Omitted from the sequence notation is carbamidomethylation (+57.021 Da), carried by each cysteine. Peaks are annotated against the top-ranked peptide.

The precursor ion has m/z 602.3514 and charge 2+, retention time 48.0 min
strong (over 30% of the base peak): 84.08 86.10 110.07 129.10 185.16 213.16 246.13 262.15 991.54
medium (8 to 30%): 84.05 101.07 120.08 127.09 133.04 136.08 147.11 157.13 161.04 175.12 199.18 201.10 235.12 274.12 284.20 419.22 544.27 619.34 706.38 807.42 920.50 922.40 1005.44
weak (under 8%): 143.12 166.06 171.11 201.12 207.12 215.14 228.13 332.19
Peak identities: 147.11 [y1 +K]; 332.19 [y3 +NA]; 419.22 [y4 +S]; 619.34 [y6 +SL]; 706.38 [y7 +S]; 807.42 [y8 +T]; 920.50 [y9 +L]; 991.54 [y10 +A]; 213.16 [b2 +IV]; 284.20 [b3 +A]; 129.10 [y1-H2O]; 201.12 [y2-NH3]; 185.16 [a2]; 143.12 [VA-CO internal]; 171.11 [VA internal]; 215.14 [LT internal]; 84.08 [Imm-K-NH3]; 86.10 [Imm-L/I]
Match: IVALTSSLSNAK
Match confidence: firm, 99%
Mods: none | Chemical formula: C52H94N14O18 | Precursor mass error: +1.0 ppm | Explained intensity: 53% | Bonds covered: 8 of 11 | Measured neutral mass: 1202.688 Da

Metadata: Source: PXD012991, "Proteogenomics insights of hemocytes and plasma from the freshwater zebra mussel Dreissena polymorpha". Source organism: Dreissena polymorpha. Protease: trypsin. The peptides were measured on Q Exactive.